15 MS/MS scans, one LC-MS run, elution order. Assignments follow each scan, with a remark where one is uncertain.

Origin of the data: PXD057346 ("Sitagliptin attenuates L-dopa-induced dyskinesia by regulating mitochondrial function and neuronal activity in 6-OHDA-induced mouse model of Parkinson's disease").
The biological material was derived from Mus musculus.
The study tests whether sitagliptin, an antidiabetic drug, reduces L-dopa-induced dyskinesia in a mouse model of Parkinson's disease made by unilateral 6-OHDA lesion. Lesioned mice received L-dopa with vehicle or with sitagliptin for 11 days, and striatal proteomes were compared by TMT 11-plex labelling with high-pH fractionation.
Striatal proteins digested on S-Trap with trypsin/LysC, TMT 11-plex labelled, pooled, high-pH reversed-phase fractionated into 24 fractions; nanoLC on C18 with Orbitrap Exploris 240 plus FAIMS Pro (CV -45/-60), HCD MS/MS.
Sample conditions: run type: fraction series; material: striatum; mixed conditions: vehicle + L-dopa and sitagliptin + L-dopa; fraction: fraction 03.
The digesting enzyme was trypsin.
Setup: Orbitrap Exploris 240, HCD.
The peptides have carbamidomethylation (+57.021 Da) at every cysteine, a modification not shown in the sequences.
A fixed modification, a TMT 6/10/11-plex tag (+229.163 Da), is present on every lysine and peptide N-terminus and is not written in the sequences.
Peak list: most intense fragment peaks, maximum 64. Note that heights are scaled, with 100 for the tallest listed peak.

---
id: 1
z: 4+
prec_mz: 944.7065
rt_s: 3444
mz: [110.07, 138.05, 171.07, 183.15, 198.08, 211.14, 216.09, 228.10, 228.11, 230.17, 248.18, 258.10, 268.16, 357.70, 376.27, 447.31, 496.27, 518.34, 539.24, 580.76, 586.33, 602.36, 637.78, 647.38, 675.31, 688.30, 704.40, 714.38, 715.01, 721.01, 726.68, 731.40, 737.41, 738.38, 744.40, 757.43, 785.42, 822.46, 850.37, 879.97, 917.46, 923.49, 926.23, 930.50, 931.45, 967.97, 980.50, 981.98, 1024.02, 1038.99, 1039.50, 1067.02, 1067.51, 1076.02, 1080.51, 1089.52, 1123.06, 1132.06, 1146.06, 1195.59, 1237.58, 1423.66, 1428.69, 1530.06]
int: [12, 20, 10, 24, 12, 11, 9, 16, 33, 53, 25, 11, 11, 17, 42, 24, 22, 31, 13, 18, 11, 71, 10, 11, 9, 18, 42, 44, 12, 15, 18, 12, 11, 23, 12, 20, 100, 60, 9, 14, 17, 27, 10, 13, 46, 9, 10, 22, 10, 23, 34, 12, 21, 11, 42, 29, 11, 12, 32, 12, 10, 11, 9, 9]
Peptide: no peptide assigned

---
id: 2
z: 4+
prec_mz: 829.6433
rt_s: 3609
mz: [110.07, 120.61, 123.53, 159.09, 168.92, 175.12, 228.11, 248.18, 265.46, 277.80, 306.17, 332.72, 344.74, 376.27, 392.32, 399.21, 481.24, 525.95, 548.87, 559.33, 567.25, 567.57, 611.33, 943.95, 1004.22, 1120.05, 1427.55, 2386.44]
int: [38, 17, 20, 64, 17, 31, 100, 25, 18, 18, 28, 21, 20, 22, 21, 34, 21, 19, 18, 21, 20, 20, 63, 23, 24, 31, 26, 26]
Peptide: no confident match

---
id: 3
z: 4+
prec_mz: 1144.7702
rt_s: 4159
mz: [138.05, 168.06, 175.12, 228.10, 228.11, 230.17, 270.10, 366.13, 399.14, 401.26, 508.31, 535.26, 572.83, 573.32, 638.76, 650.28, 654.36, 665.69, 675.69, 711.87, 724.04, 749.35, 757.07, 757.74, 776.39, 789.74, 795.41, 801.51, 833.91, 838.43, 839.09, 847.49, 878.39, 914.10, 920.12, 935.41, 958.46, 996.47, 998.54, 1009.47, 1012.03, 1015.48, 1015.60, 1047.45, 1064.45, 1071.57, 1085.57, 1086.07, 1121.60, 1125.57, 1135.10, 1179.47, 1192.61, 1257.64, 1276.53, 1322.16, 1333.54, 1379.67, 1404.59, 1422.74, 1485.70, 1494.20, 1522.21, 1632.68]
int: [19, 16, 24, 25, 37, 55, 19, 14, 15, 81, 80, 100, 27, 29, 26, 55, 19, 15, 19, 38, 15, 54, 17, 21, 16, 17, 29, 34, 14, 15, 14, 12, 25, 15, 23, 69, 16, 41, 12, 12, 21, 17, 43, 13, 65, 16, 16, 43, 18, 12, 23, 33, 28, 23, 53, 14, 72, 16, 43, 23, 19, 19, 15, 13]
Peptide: none found

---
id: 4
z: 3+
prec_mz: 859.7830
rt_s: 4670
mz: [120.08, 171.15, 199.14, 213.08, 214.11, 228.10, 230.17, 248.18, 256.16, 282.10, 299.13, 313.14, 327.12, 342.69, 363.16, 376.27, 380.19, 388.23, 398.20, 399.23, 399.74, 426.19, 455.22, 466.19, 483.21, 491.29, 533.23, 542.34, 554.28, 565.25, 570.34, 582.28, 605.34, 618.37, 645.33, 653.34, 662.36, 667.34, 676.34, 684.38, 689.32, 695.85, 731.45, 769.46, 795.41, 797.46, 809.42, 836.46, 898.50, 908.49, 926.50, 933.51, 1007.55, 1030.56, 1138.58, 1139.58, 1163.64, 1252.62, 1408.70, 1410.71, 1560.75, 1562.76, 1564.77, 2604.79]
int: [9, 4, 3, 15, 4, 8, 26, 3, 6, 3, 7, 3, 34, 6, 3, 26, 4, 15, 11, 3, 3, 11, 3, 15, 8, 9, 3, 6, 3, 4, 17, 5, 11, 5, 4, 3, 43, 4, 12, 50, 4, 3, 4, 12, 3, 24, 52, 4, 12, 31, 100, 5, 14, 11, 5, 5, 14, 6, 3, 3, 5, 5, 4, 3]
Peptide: unassigned

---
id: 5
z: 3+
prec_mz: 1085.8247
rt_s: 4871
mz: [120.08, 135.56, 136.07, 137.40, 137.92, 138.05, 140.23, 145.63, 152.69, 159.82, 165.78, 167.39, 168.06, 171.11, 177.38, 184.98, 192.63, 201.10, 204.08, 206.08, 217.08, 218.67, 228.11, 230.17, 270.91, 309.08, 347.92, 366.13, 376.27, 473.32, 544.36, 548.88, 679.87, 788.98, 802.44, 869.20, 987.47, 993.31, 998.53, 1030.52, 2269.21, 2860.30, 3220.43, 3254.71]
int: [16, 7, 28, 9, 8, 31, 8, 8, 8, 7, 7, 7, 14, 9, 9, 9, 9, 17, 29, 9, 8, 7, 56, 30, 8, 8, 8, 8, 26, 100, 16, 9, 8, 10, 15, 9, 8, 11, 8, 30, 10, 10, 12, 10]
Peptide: no confident match

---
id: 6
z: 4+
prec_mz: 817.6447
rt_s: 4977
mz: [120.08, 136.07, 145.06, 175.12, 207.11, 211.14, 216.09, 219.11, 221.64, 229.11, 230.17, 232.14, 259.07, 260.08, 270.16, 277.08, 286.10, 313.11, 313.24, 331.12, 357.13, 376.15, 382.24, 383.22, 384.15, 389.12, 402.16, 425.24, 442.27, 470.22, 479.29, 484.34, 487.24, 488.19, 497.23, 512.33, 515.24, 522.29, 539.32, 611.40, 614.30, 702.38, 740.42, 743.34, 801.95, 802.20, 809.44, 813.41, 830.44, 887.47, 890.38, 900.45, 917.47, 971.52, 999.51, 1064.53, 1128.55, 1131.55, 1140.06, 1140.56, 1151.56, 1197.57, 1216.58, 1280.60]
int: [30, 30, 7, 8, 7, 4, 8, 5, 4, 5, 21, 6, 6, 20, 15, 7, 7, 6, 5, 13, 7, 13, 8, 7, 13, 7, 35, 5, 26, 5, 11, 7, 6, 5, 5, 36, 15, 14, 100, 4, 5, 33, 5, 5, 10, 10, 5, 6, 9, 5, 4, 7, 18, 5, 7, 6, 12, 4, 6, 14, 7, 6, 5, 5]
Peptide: M[Oxidation]MMLNLNQTEVTEFVLEGFSEHPGLR [0.30] / MMM[Oxidation]LNLNQTEVTEFVLEGFSEHPGLR [0.10] / MM[Oxidation]MLNLNQTEVTEFVLEGFSEHPGLR [0.05]
Identified fragments, taking the likeliest candidate:
120.08,immonium F
175.12,y1
221.64,y4²⁺
230.17,cleaved tag
425.24,y4-NH3
442.27,y4

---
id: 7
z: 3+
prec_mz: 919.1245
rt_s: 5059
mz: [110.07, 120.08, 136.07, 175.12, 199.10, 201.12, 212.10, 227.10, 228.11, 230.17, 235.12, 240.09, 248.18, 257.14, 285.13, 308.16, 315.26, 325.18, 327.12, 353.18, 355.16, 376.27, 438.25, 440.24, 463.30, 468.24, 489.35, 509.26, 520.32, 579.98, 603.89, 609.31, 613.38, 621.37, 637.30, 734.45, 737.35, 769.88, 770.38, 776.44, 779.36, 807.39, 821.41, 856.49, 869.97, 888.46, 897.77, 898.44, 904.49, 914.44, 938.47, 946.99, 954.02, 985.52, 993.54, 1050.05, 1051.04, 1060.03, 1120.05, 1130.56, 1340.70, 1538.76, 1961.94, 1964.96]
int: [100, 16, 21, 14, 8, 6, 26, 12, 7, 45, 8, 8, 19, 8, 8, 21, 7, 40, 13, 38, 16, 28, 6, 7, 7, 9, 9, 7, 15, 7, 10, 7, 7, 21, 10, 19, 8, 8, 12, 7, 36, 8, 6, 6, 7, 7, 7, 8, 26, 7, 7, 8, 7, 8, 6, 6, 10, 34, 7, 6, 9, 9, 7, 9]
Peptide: no confident match

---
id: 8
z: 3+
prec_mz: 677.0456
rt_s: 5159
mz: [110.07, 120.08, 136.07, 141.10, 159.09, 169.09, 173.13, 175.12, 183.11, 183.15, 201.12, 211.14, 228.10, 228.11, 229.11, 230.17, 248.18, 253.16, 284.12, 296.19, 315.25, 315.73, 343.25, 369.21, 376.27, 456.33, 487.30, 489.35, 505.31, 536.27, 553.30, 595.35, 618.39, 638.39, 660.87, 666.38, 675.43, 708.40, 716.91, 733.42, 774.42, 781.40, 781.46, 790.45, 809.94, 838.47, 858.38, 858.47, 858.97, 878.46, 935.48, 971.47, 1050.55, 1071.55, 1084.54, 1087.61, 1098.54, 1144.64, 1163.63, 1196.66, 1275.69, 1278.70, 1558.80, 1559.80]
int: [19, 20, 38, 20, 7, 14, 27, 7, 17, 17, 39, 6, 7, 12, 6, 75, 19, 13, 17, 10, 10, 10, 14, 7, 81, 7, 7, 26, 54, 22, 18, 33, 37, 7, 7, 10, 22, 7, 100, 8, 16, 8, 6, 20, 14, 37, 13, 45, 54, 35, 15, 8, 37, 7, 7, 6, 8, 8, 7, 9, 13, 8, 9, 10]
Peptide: not identified

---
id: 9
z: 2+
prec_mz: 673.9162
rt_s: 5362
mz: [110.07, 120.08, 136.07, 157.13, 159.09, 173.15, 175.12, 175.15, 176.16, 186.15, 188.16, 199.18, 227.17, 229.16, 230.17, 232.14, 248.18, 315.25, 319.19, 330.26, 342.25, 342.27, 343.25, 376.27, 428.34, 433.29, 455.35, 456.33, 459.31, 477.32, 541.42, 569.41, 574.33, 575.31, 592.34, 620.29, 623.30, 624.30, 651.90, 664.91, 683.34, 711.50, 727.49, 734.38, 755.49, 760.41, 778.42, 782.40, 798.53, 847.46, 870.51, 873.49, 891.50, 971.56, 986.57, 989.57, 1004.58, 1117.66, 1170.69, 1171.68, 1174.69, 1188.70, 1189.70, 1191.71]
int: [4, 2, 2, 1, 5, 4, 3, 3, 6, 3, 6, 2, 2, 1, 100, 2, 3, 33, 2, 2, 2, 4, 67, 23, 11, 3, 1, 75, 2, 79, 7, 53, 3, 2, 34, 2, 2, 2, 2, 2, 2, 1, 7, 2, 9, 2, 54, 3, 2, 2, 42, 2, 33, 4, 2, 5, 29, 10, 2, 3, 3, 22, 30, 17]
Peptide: LLLWDTK [0.90]
Identified fragments:
159.09,immonium W
199.18,internal LL-CO
227.17,internal LL
230.17,cleaved tag
315.25,a1
343.25,b1
376.27,y1
428.34,a2
456.33,b2
459.31,y2-H2O
477.32,y2
541.42,a3
569.41,b3
574.33,y3-H2O
575.31,y3-NH3
592.34,y3
664.91,parent-H2O²⁺
727.49,a4
755.49,b4
760.41,y4-H2O
778.42,y4
870.51,b5
873.49,y5-H2O
891.50,y5
971.56,b6
986.57,y6-H2O
1004.58,y6

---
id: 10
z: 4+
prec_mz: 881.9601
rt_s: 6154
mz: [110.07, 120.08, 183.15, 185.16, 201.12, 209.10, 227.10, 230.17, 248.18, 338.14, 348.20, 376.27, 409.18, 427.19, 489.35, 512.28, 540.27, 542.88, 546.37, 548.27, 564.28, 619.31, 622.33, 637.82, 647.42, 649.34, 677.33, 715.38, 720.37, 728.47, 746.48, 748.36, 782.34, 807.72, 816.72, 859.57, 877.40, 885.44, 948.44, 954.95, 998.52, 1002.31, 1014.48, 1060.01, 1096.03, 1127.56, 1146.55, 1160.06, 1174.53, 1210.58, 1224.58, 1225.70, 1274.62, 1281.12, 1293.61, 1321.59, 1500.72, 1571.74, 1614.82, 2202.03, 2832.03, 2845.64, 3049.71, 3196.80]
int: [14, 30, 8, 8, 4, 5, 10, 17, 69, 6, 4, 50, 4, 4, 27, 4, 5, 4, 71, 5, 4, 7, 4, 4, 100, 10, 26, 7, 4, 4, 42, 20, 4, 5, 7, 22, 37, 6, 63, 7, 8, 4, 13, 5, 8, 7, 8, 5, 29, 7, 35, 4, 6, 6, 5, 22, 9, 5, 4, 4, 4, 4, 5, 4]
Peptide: STNNCAHIFLRLETDVKPVTCSM[Oxidation]K [0.40]
Identified fragments:
110.07,immonium H
120.08,immonium F
376.27,y1
564.28,b8²⁺
637.82,b9²⁺
877.40,b6
998.52,y21³⁺
1014.48,b7
1127.56,b8
1274.62,b9

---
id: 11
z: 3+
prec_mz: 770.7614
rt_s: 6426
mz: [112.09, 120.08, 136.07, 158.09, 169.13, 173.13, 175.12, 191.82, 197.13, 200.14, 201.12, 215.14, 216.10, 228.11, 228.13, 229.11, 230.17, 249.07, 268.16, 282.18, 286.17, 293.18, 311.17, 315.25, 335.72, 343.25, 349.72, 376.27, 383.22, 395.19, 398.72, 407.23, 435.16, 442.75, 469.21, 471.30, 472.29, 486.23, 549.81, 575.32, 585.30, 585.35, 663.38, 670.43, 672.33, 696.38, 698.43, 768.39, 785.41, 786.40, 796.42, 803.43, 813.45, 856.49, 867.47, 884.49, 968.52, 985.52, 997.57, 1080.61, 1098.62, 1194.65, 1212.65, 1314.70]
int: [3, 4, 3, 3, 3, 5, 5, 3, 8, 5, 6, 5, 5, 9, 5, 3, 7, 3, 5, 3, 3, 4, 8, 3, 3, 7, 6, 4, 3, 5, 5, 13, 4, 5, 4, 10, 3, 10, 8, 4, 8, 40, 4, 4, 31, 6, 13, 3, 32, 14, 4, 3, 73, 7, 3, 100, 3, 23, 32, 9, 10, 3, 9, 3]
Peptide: IDHRPHRATSPDPGAPK [0.45]
Identified fragments:
112.09,immonium R-NH3
230.17,cleaved tag
315.25,a1
343.25,b1
349.72,y5²⁺
376.27,y1
398.72,y6-NH3²⁺
407.23,y6²⁺
698.43,y5
796.42,y6-NH3
813.45,y6
968.52,b6-NH3
985.52,b6
1194.65,b8-H2O

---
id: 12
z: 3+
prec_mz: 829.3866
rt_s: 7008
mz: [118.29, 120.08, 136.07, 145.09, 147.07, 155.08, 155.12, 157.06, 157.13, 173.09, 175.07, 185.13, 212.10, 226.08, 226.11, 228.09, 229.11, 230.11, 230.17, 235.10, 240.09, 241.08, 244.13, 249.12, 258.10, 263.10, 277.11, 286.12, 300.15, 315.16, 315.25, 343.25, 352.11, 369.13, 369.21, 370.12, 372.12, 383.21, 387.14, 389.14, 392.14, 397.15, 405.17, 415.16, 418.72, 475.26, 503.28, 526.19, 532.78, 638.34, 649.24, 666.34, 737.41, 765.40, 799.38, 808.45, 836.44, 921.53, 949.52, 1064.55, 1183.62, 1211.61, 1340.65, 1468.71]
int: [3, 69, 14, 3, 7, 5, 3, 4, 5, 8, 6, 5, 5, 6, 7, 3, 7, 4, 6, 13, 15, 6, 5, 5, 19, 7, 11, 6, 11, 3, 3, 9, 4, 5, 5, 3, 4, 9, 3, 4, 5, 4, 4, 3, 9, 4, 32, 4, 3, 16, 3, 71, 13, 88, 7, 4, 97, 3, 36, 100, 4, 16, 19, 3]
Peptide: none found

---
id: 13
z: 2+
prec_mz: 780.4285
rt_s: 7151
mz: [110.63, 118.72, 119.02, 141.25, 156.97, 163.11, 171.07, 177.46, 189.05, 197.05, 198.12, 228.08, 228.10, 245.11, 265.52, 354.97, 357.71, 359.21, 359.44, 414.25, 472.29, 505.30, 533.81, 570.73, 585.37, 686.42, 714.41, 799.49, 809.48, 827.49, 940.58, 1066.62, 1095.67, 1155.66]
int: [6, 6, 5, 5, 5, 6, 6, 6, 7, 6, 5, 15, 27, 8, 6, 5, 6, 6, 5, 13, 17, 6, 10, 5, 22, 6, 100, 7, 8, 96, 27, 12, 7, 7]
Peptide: ERTSNASLLPSR [0.75]
Identified fragments:
359.21,b1
472.29,y4
585.37,y5

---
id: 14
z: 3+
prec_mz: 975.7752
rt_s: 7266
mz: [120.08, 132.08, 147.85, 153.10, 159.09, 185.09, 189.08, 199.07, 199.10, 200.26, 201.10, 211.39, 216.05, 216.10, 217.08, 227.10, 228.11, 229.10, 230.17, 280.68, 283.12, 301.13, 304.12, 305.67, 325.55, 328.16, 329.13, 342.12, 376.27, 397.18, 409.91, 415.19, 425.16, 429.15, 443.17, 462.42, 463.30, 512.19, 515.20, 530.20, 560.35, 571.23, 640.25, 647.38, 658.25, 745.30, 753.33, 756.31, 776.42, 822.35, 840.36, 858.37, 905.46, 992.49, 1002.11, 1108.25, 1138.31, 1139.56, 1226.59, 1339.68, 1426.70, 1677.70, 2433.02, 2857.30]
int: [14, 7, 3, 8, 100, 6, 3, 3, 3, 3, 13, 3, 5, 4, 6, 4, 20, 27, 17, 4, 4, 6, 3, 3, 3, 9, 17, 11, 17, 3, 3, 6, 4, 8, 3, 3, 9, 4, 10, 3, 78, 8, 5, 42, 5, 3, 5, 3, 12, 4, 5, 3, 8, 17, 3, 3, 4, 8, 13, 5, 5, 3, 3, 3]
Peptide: unidentified

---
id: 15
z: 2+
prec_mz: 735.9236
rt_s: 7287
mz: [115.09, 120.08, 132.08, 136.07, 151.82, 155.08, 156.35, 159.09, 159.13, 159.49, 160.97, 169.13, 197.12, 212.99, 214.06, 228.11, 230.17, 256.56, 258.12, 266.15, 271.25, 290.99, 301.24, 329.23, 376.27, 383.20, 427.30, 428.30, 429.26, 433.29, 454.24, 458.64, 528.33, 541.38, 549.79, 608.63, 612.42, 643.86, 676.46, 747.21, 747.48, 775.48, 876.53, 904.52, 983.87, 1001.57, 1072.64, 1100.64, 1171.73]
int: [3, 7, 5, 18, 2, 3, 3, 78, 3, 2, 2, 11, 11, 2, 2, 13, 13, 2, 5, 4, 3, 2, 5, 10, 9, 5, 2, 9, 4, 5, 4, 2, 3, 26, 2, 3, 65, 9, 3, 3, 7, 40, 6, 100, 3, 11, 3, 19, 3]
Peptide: none found